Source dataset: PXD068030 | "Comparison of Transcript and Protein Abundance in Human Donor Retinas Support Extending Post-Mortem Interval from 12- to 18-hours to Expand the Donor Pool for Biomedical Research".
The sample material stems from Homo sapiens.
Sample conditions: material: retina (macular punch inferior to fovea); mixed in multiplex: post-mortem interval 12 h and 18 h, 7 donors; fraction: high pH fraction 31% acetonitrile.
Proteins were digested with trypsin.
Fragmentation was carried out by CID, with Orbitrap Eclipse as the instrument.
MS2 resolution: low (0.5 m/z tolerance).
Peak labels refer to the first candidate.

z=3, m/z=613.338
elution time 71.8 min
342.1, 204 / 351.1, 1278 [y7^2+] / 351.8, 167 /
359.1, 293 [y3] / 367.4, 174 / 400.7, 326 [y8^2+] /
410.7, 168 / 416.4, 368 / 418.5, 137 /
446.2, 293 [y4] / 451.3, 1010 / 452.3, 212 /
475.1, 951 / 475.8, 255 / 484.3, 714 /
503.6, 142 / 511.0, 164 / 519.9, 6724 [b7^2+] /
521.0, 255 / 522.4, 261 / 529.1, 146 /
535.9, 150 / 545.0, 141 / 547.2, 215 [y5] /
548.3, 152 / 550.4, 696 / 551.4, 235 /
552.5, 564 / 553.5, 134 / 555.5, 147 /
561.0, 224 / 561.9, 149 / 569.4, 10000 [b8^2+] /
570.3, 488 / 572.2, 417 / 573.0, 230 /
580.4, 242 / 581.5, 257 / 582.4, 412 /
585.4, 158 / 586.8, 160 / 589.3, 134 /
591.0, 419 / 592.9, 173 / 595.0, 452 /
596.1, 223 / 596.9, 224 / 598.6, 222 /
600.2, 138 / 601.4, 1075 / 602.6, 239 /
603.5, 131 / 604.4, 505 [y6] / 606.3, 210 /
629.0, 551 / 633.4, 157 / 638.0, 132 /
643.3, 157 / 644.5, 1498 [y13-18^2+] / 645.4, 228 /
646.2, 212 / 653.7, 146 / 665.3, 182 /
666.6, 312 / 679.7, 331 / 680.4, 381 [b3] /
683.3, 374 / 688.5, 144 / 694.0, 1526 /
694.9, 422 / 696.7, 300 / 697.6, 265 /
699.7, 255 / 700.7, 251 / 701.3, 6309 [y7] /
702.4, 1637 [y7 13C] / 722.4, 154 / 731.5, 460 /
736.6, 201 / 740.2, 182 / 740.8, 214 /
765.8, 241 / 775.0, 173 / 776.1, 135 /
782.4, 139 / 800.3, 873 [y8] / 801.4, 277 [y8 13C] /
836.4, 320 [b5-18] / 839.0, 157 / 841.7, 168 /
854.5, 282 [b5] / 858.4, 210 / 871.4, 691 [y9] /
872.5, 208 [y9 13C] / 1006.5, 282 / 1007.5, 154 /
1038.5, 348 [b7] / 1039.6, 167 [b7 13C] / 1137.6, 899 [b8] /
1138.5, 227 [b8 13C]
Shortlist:
* [TMTpro]-IDFSSIAVPGTSSPR - 99%
Modifications: a TMTpro tag on the N-terminus
Elemental formula: C75[13C]7H133N19[15N]2O26
Calculated mass: 1836.9906 Da
Intensity explained: 60%
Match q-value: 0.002
Precursor neutral mass: 1836.992 Da
Order not shown by the fragments: I1-F3, S13-R15